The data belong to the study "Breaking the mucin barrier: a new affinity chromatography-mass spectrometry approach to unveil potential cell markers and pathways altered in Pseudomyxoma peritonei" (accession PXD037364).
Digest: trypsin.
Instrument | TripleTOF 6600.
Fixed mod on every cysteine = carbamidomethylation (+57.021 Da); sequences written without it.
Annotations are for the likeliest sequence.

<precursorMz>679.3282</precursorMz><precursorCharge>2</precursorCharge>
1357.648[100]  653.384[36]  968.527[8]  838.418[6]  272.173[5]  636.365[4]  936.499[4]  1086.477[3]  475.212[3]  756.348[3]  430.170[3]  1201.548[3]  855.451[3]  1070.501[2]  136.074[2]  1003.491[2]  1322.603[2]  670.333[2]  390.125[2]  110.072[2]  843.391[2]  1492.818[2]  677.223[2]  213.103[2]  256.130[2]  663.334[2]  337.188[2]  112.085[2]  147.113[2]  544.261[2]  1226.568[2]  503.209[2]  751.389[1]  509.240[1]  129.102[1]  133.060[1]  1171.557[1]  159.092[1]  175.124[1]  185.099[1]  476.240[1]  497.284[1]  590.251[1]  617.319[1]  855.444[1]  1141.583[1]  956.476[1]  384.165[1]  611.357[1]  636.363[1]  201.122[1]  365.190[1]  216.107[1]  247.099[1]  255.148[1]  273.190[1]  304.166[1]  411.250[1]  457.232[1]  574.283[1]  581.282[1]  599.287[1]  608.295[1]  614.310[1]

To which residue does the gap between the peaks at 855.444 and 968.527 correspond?
A difference of 113.083 is observed; it matches leucine or isoleucine (L/I), residue mass 113.084.

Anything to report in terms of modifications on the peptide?
Affirmative: cyclisation to pyroglutamate on the N-terminus.

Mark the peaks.
136.074,imm. Y
255.148,y2-NH3
272.173,y2
390.125,b3
411.250,y3-NH3
503.209,b4
590.251,b5
636.363,y5-NH3
653.384,y5
670.333,prec-H2O²⁺
751.389,y6-NH3
838.418,y7-NH3
855.444,y7
968.527,y8
1086.477,b9
1357.648,prec

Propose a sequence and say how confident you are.
  (pyro)-QYDISDPQRPR (prob. 99%)

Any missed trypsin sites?
No missed sites.

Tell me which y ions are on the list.
y2, y5, y7 and y8.

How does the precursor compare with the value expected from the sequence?
The theoretical m/z is 679.3284, which gives an error of -0.3 ppm.

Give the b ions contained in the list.
b3, b4, b5 and b9.